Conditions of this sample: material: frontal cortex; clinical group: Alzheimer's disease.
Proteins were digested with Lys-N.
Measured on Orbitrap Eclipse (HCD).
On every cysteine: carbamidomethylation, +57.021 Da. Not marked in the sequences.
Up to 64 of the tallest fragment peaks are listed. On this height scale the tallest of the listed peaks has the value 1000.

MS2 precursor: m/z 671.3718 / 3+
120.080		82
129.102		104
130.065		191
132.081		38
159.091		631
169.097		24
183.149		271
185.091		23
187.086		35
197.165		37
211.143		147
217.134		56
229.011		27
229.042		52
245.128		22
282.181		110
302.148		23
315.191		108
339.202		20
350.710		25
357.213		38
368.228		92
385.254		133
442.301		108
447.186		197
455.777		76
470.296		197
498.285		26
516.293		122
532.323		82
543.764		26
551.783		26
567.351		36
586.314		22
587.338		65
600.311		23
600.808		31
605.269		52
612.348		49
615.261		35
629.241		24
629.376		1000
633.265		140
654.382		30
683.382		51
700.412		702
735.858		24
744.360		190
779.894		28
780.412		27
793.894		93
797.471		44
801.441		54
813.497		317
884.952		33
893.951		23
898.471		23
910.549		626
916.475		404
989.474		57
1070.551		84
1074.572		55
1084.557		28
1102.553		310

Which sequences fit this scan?
KIDIPSFDWPIAPFPRL, probability 99%

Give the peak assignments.
y5 629.376 | y6 700.412 | imm. W 159.091 | y8 910.549 | b8 916.475 | y7 813.497 | b9 1102.553 | internal-IP-CO 183.149 | internal-PSFD 447.186 | b4 470.296 | internal-IP 211.143 | internal-PSFDW 633.265 | y3 385.254 | internal-PIA 282.181 | a4 442.301 | y5^2+ 315.191 | y3-NH3 368.228 | y4 532.323 | imm. F 120.080 | y8^2+ 455.777 | internal-PF-CO 217.134 | b7 801.441 | y6-NH3 683.382 | y5-NH3 612.348 | b3 357.213 | b5 567.351 | b10^2+ 13C 600.808 | b6 654.382 | internal-PFPR 498.285 | b9^2+ 551.783 | y6^2+ 350.710 | internal-AP 169.097 | b10^2+ 600.311 | internal-PS 185.091 | b8-H2O 898.471 | internal-PF 245.128 | b3-H2O 339.202

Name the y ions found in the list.
y3, y4, y5, y6, y7 and y8.